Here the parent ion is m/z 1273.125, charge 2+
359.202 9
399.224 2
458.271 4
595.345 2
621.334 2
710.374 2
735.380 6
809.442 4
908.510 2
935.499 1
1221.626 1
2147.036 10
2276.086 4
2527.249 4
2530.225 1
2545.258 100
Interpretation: GLVEPVDVVDN(+0.98)ADGTQTVNYVPSR
ID confidence: 90%
Modifications: deamidation on N11
Molecular formula: C109H173N29O41
Monoisotopic mass: 2544.2344 Da
Neutral mass: 2544.235 Da
Residues the ladder does not order: G1-V3, P5-V6, D10-D13, G14-Q16, T17-V18, P22-R24
Peak assignments:
359.202 9 y3
399.224 2 b4
458.271 4 y4
595.345 2 b6
621.334 2 y5
710.374 2 b7
735.380 6 y6
809.442 4 b8
908.510 2 b9
935.499 1 y8
1221.626 1 y11
2147.036 10 y20
2276.086 4 y21
2527.249 4 ?
2530.225 1 ?
2545.258 100 precursor

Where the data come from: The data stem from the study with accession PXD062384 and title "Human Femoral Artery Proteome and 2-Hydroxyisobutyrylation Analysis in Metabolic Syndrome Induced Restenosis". Origin (species): Homo sapiens. The protease here was trypsin. The instrument used was timsTOF Pro. Multiply charged fragments may be listed at their singly charged m/z, since the data were charge-deconvoluted.